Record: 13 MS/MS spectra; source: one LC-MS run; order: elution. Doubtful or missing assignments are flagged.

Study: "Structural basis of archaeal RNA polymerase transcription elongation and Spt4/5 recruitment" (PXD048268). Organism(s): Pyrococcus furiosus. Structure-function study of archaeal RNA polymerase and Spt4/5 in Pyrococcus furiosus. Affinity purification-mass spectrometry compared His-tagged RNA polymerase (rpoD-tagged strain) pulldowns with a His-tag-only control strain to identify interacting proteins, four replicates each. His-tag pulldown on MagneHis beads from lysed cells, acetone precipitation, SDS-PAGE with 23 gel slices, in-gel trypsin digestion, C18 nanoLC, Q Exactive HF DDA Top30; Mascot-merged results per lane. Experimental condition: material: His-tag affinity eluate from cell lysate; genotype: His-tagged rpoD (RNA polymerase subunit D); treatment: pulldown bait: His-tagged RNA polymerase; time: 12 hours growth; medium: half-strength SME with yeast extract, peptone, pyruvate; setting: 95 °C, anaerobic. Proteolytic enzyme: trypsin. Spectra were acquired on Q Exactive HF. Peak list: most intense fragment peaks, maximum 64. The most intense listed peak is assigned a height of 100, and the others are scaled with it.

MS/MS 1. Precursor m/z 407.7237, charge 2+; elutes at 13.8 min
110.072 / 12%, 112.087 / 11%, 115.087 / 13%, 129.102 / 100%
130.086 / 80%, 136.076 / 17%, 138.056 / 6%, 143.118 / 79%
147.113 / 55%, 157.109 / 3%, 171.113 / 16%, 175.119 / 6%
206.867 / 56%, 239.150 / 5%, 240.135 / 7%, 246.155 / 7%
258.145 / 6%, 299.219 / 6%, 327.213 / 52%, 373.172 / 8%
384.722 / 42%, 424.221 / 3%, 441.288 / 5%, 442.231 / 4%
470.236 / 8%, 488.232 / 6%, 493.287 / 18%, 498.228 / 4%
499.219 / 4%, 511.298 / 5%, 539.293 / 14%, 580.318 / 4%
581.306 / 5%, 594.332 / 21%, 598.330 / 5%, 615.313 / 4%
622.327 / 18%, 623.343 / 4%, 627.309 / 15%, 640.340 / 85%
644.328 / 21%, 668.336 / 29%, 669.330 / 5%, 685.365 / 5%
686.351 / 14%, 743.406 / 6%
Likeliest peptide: no confident match

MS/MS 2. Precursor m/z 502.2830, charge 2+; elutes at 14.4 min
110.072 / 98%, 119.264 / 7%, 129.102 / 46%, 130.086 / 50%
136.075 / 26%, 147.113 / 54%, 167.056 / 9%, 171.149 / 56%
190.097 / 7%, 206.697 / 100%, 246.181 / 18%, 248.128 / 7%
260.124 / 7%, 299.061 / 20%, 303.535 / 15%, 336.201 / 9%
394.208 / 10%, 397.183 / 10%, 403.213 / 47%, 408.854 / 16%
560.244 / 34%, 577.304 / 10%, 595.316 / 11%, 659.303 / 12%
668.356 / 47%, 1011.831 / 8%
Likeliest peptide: VVHSTAYVK, 90%
Peak identities:
- immonium H, 110.072
- a2, 171.149
- y1, 147.113
- y1-NH3, 130.086
- y7(2+), 403.213
- y6, 668.356
- y1-H2O, 129.102
- immonium Y, 136.075
- y2, 246.181
- b6, 595.316
- b6-H2O, 577.304
- y7-H2O(2+), 394.208
- internal HSTA, 397.183
- b3, 336.201
- internal STA, 260.124

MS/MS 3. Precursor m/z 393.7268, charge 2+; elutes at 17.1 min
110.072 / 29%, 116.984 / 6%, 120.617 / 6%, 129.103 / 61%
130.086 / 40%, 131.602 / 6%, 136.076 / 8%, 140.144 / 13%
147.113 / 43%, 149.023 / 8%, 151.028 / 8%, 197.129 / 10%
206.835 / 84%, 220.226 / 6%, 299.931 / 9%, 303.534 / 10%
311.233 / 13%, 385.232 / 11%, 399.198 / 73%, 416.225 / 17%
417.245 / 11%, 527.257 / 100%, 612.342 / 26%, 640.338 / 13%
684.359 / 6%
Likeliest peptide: none found

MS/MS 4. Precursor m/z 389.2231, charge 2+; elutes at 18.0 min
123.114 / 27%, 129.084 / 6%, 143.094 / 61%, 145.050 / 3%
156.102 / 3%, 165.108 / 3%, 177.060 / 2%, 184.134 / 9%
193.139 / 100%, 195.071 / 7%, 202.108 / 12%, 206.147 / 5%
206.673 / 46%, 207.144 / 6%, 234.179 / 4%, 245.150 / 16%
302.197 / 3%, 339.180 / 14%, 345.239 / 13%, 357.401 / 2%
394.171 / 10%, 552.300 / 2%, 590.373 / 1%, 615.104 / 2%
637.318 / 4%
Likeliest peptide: unknown

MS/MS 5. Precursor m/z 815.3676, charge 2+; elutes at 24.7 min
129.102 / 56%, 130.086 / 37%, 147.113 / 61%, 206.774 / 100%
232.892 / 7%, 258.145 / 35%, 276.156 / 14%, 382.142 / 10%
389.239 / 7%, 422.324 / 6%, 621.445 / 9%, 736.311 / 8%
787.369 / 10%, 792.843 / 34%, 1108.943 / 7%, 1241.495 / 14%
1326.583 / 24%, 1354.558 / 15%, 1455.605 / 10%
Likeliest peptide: no confident match

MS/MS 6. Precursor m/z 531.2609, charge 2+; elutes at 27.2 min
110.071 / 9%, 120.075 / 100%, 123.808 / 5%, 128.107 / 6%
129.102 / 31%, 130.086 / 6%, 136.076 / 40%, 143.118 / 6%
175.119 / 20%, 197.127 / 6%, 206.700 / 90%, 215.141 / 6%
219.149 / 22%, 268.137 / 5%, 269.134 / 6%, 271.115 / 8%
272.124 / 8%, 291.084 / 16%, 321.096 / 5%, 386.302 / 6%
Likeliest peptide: no confident match

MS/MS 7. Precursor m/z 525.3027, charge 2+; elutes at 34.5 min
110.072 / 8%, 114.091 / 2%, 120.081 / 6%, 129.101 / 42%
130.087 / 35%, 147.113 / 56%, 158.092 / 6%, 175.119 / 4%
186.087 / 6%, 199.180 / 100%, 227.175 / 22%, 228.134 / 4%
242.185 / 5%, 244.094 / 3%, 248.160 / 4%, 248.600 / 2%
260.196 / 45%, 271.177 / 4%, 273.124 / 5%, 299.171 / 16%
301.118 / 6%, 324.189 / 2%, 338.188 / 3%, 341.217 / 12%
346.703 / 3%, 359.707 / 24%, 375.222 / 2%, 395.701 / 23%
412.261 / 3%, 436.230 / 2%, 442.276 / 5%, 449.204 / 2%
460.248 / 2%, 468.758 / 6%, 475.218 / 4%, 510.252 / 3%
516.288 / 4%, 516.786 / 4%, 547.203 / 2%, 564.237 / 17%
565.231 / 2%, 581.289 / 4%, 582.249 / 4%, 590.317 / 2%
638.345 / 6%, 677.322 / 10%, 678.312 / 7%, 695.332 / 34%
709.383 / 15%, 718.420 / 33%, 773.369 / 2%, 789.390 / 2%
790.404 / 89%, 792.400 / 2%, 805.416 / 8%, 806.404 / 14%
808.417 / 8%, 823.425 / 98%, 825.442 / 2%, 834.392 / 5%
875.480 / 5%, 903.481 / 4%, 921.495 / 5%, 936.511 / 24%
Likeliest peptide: not identified

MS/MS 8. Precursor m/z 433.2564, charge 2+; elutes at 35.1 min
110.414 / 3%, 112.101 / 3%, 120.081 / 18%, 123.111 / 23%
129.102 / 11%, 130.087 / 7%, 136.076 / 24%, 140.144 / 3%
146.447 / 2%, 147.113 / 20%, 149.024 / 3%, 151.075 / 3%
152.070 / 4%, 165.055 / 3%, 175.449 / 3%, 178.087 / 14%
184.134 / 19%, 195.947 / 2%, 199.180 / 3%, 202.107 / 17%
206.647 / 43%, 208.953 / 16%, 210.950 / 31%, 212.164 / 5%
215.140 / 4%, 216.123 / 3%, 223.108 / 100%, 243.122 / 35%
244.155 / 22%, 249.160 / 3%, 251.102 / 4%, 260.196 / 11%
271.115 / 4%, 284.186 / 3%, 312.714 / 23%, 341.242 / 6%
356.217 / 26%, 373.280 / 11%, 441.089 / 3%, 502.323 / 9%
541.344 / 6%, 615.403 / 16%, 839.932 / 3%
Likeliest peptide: SYLELIK, 90%
Peak identities:
- a2, 223.108
- internal LEL, 356.217
- immonium Y, 136.076
- y1, 147.113
- y5, 615.403
- y1-H2O, 129.102
- y2, 260.196
- y3, 373.280
- y4, 502.323
- y1-NH3, 130.087
- b2, 251.102

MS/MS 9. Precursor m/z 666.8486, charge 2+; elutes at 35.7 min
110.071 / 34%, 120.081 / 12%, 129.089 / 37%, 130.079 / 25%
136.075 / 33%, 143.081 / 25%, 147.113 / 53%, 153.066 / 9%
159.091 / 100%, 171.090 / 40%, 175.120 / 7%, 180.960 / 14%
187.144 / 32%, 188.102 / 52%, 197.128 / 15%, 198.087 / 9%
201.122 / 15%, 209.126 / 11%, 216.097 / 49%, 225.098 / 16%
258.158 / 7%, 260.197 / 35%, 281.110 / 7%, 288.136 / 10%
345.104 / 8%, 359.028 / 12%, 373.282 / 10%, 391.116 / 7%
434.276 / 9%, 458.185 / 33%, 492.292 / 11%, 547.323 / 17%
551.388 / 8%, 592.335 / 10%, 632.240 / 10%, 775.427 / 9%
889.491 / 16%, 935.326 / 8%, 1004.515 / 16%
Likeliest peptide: not identified

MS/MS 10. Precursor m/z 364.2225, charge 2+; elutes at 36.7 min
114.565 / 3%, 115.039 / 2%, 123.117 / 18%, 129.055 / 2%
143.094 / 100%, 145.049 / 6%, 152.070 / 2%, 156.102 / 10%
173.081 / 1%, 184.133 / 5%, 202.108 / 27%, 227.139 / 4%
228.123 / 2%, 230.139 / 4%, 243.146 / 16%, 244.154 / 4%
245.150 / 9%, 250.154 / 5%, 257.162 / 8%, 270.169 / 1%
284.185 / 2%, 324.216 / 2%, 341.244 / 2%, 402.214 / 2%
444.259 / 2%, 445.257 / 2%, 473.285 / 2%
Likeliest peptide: no reliable match

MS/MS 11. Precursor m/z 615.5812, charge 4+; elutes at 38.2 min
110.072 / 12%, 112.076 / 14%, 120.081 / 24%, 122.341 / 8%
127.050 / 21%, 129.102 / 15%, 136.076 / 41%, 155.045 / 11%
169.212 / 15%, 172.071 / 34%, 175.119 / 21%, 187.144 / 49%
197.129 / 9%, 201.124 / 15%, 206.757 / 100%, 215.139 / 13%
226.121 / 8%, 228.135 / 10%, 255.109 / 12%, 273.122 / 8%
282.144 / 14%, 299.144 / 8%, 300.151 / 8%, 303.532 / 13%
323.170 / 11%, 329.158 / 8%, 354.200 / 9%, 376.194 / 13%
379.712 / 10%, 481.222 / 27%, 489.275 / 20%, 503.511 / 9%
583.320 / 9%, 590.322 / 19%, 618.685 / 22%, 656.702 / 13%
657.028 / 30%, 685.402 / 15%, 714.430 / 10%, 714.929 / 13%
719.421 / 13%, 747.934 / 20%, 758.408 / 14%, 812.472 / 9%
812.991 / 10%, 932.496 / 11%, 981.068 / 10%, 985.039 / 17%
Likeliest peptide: not identified

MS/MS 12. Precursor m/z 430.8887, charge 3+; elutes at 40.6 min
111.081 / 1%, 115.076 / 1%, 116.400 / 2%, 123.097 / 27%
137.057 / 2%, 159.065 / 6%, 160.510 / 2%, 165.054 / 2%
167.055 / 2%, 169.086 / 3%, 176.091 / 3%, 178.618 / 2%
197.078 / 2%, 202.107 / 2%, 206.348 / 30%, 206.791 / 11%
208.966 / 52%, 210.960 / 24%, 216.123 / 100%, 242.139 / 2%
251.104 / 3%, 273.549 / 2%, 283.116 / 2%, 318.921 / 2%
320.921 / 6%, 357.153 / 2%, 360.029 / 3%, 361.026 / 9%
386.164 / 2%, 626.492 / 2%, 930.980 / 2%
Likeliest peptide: not identified

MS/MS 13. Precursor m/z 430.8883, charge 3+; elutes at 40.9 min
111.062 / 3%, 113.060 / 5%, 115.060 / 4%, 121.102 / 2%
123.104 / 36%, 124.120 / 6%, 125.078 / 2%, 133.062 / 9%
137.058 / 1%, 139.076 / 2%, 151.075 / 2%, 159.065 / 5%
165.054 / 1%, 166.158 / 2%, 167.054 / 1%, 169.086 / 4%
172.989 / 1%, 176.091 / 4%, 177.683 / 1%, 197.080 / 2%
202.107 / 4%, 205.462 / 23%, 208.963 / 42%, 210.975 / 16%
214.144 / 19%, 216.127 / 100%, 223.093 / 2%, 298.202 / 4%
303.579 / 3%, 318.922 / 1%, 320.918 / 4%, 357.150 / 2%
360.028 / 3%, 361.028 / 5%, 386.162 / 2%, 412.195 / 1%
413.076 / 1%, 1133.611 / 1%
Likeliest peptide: unassigned